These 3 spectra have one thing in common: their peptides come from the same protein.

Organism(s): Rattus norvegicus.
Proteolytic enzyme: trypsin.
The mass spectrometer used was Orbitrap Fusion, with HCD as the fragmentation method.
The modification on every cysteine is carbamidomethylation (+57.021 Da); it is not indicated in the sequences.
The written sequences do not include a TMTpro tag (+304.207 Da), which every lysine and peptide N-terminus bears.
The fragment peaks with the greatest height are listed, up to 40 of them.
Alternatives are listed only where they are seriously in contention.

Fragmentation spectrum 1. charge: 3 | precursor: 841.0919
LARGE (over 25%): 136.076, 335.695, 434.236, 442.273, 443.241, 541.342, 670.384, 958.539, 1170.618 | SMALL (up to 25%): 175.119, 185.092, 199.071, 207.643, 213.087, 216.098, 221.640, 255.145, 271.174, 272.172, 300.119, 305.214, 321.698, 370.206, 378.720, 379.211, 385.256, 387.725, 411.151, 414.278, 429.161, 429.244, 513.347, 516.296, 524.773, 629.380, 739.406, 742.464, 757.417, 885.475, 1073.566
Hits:
1. HVESQYSSEPDSELLMLPR [99%]
Peak identities: 175.119 = y1+, 272.172 = y2+, 385.256 = y3+, 516.296 = y4+, 629.380 = y5+, 742.464 = y6+, 958.539 = y8+, 1073.566 = y9+, 1170.618 = y10+, 442.273 = b1+, 221.640 = b1++, 541.342 = b2+, 271.174 = b2++, 670.384 = b3+, 335.695 = b3++, 757.417 = b4+, 379.211 = b4++, 885.475 = b5+, 443.241 = b5++, 524.773 = b6++, 255.145 = y2-NH3+, 739.406 = b4-H2O+, 370.206 = b4-H2O++, 434.236 = b5-H2O++, 414.278 = a1+, 513.347 = a2+, 185.092 = int PD-CO, 213.087 = int PD, 216.098 = int SQ, 300.119 = int PDS, 429.161 = int SEPD, 136.076 = Y immonium, 305.214 = whole tag

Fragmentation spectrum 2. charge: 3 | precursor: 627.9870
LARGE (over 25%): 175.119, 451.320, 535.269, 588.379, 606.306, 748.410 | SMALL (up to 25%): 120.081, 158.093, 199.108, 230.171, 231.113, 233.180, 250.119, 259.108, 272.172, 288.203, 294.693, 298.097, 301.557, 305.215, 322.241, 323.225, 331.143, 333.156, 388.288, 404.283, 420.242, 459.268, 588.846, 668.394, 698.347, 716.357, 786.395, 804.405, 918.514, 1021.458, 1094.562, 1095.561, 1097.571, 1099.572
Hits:
1. DDAPTCGICHK [99%]
Peak identities: 451.320 = y1+, 588.379 = y2+, 294.693 = y2++, 748.410 = y3+, 918.514 = y5+, 420.242 = b1+, 535.269 = b2+, 606.306 = b3+, 804.405 = b5+, 1021.458 = b7+, 786.395 = b5-H2O+, 199.108 = int PT, 298.097 = int CH, 331.143 = int CGI, 305.215 = whole tag

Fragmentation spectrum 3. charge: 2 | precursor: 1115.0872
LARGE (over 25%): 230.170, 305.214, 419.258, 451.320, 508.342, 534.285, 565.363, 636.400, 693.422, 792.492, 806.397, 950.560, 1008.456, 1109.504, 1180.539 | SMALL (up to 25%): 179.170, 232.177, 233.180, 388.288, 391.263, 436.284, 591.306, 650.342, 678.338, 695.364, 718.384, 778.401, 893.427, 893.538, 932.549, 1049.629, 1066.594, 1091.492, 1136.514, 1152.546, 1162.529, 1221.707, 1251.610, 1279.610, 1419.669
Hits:
1. NDGSQSDTAVGTVGAGGK [99%]
Peak identities: 451.320 = y1+, 508.342 = y2+, 565.363 = y3+, 636.400 = y4+, 693.422 = y5+, 792.492 = y6+, 893.538 = y7+, 950.560 = y8+, 1049.629 = y9+, 1221.707 = y11+, 419.258 = b1+, 534.285 = b2+, 591.306 = b3+, 678.338 = b4+, 806.397 = b5+, 893.427 = b6+, 1008.456 = b7+, 1109.504 = b8+, 1180.539 = b9+, 1279.610 = b10+, 932.549 = y8-H2O+, 1091.492 = b8-H2O+, 1162.529 = b9-H2O+, 1419.669 = b12-H2O+, 391.263 = a1+, 650.342 = a4+, 778.401 = a5+, 1152.546 = a9+, 1251.610 = a10+, 305.214 = whole tag

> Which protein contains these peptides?
Regulating synaptic membrane exocytosis protein 1 (Rims1, Q9JIR4).